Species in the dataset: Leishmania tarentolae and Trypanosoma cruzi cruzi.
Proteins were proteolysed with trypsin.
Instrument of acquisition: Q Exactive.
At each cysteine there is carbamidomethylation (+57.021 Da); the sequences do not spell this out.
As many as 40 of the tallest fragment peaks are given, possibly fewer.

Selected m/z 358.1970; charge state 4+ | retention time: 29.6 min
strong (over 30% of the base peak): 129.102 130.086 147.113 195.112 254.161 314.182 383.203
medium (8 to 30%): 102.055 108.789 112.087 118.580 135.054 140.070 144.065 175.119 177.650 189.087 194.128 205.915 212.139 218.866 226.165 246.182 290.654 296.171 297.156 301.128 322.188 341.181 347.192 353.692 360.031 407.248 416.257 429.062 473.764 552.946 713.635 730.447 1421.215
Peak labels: E immonium (102.055), R-NH3 immonium (112.087), b2-H2O++ (118.580), y1-H2O (129.102), y1-NH3 (130.086), y1 (147.113), a2 (226.165), y2 (246.182), b2 (254.161), precursor-H2O++++ (353.692), b3 (383.203), y7-H2O++ (407.248), y8++ (473.764), y6 (730.447)
Peptide candidates:
- RPETDTNEKLVK - high, 99%
Modifications: none; Chemical formula: C60H104N18O22; Backbone bonds with an ion: 6 of 11; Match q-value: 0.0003; Source protein: Uncharacterized protein (C3747_146g35, A0A2V2W7M5); Precursor neutral mass: 1428.759 Da; Stretches of unproven order: R1-P2, D5-T6, N7-L10